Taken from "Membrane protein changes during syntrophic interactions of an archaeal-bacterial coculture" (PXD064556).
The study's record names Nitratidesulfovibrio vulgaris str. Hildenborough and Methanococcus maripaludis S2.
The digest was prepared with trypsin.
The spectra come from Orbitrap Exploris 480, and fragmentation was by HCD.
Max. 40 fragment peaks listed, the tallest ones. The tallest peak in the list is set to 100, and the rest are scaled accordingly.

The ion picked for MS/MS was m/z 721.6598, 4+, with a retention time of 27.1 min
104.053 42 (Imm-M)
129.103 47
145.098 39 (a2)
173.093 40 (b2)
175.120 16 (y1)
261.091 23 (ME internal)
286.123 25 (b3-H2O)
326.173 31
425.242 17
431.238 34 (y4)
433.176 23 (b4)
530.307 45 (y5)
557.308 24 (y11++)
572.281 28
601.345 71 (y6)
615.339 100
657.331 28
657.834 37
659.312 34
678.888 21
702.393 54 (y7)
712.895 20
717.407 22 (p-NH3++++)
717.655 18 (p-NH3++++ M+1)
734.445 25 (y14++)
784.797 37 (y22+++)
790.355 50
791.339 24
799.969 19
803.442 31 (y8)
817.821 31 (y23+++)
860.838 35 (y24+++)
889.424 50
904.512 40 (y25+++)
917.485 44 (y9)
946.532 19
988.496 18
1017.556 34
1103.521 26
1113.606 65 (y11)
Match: ATMEVLDKETGKIIKLPVNTTAVNAAR
Probability correct: 99%
Next best: none close
Molecular formula: C125H219N35O40S
Calculated mass: 2882.5899 Da
Precursor mass error: +7.0 ppm
Backbone bonds with an ion: 13 of 26
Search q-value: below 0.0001
From protein: S-adenosylmethionine synthase (mat, P0CW63)
Position in protein: 92-118
Taxon: Methanococcus maripaludis
Order not shown by the fragments: A1-T2, L6-I13, I14-L16, P17-V18, N24-A26
Probably mixed in: GAPLDVVMSPGAGDR, 2+, precursor 721.36. Ions: y6 572.281, y7 659.312, y8 790.355, y9 889.424, y10 988.496, y11 1103.521